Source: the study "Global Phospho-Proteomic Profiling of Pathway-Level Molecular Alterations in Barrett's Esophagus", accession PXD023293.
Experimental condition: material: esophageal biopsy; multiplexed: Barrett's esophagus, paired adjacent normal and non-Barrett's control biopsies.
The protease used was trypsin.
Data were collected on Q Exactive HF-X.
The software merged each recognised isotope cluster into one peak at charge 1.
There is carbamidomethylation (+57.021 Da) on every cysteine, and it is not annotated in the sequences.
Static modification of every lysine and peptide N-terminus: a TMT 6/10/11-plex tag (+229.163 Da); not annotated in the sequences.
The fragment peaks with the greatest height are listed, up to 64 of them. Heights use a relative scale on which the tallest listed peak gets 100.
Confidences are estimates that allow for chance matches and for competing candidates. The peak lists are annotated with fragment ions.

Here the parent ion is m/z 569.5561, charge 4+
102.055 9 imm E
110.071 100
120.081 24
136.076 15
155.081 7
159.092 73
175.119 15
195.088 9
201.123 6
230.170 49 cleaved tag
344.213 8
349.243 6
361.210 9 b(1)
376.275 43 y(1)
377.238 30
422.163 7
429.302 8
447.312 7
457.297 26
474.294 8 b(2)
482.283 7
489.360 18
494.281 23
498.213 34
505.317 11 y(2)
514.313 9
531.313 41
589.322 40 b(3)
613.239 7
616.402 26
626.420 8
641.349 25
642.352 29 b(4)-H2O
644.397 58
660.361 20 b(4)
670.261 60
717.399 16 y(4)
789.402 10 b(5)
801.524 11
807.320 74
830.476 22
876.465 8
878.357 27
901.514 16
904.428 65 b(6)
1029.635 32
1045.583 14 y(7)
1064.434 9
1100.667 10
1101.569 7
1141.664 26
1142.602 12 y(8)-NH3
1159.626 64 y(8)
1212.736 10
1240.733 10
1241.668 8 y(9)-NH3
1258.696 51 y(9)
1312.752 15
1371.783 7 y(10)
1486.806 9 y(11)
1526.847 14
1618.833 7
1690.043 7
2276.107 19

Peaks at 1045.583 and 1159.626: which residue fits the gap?
gap=114.043; residue=asparagine (N); residue mass=114.043

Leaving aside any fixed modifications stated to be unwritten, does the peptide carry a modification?
None to report.

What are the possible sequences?
- MLDAEDIVNTARPDEK - very high

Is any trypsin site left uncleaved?
No.

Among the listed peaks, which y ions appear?
y1, y2, y4, y7, y8, y9, y10 and y11.

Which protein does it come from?
Alpha-actinin-4 (ACTN4, O43707), residues 240 to 255.